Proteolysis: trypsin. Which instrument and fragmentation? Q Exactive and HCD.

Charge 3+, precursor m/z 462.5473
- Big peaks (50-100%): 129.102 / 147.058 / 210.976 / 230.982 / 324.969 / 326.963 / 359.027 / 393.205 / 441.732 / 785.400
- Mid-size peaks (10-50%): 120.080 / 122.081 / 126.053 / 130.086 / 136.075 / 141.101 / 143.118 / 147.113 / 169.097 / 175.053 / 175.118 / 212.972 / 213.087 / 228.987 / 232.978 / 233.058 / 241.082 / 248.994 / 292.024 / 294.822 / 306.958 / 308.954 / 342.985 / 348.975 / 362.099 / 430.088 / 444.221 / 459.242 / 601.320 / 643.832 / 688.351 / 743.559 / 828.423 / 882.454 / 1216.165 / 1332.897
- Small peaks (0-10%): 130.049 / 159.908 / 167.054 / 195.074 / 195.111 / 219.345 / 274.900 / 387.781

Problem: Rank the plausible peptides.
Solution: ACEEAPPSAAHFR (confident)

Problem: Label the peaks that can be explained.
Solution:
ion	m/z
y7	785.400
y8(2+)	441.732
y7(2+)	393.205
a2	147.058
y6	688.351
b2	175.053
y1	175.118
imm(F)	120.080
y8	882.454
y5	601.320
internal CEE	362.099
y3	459.242

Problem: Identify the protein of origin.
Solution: Cartilage intermediate layer protein 1 (Cilp, Q66K08), residues 901 to 913.

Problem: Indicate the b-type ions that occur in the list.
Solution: b2.

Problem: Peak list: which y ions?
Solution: y1, y3, y5, y6, y7 and y8.

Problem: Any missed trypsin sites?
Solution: Missed sites: 0.